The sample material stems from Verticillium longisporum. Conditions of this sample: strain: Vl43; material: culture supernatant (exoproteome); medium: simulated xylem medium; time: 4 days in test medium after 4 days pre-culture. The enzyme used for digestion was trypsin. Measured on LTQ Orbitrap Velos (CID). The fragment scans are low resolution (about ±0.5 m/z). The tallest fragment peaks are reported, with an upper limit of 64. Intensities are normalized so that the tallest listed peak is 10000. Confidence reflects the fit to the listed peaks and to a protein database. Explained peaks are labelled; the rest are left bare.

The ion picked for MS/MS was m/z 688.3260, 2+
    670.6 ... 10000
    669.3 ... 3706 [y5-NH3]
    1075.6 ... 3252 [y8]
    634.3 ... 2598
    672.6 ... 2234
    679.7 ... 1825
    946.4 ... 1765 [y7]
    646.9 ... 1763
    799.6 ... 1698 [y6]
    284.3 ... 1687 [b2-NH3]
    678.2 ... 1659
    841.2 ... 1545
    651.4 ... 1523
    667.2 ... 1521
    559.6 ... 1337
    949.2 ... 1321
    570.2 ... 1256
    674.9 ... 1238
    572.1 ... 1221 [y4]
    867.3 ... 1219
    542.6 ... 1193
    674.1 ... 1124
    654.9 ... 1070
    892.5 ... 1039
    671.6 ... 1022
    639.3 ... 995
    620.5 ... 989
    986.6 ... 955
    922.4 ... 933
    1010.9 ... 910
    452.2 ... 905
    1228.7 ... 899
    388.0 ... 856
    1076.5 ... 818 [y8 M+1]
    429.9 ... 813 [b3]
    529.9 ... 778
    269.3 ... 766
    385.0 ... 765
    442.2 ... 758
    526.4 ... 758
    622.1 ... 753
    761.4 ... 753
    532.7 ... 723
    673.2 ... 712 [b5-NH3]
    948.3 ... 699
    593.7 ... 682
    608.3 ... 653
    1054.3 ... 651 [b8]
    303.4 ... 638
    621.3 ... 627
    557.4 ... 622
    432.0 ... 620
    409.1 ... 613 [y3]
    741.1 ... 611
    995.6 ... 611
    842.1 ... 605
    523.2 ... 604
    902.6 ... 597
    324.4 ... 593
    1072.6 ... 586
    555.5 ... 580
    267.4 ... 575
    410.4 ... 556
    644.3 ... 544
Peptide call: NWEFLNYSFR (confident)
PTMs: none
Chemical formula: C66H86N16O17
Theoretical neutral mass: 1374.6357 Da
Observed mass: 1374.637 Da
Order not shown by the fragments: N1-W2, L5-N6, F9-R10